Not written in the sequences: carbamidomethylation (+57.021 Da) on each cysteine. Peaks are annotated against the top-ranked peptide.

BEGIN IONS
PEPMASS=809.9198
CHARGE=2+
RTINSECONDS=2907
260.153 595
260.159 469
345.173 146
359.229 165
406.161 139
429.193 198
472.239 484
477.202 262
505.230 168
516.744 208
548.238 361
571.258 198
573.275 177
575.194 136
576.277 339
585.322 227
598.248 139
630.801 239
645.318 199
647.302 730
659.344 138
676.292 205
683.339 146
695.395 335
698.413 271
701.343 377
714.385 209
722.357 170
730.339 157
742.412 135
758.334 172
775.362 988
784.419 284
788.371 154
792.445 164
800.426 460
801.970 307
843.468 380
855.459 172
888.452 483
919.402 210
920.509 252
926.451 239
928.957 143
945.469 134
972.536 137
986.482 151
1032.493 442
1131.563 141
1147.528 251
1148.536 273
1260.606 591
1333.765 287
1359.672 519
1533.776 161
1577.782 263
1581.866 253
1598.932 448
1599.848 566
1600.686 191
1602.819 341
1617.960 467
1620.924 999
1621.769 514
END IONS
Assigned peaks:
m/z 260.159: y2
m/z 359.229: y3
m/z 972.536: y9
m/z 505.230: b4
m/z 576.277: b5
m/z 647.302: b6
m/z 775.362: b7
m/z 888.452: b8
m/z 945.469: b9
m/z 1032.493: b10
m/z 1147.528: b11
m/z 1260.606: b12
m/z 1359.672: b13
m/z 758.334: b7-NH3
m/z 406.161: internal-EEF
m/z 477.202: internal-EEFA
m/z 1148.536: b11 M+1
Proposed peptide: VEEFAAQLGSDIVLQ - 0.99
Formula: C72H115N17O25
Mass error: +0.0 ppm
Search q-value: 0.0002
Organism: Escherichia coli
Neutral mass: 1617.825 Da
Order not shown by the fragments: V1-F4, L14-Q15

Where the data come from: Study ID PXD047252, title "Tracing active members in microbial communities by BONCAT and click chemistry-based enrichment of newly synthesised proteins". Species in the dataset: Saccharomyces cerevisiae and Escherichia coli str. K-12 substr. W3110. Conditions of this sample: extract: newly synthesised protein eluate (amino acid-blocked streptavidin beads). For digestion, trypsin was used. Measured on Bruker Daltonics timsTOF series.